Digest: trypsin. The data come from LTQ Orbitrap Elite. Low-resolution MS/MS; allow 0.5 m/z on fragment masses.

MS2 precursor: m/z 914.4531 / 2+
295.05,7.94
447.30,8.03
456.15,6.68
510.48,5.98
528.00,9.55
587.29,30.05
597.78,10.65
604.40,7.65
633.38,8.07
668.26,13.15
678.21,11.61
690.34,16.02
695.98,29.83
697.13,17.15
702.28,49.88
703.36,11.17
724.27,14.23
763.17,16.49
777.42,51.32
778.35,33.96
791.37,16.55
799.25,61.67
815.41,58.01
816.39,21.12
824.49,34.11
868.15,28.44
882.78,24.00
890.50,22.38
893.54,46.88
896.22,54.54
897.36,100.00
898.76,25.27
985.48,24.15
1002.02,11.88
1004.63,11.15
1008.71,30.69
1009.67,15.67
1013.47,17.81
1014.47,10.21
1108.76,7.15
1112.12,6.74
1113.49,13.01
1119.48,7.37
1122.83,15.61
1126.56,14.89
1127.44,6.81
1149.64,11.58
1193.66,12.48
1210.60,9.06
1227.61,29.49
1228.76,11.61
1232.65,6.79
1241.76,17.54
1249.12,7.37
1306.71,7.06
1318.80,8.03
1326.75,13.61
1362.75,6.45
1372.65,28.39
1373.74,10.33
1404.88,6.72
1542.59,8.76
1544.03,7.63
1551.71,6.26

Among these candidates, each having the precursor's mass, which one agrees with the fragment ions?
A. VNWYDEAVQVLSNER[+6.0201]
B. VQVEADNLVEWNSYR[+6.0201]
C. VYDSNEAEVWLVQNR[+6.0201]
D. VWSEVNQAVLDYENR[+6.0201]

Result: D, VWSEVNQAVLDYENR[+6.0201].

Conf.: 99%
Peak assignments:
- 295.05: y2+
- 587.29: y4+
- 702.28: y5+
- 815.41: y6+
- 985.48: y8+
- 1113.49: y9+
- 1227.61: y10+
- 1326.75: y11+
- 1013.47: b9+
- 1126.56: b10+
- 1241.76: b11+
- 1404.88: b12+
- 1210.60: y10-NH3+
- 1108.76: b10-H2O+
- 703.36: y5+ M+1
- 816.39: y6+ M+1
- 1014.47: b9+ M+1
- 1127.44: b10+ M+1
- 1228.76: y10+ M+1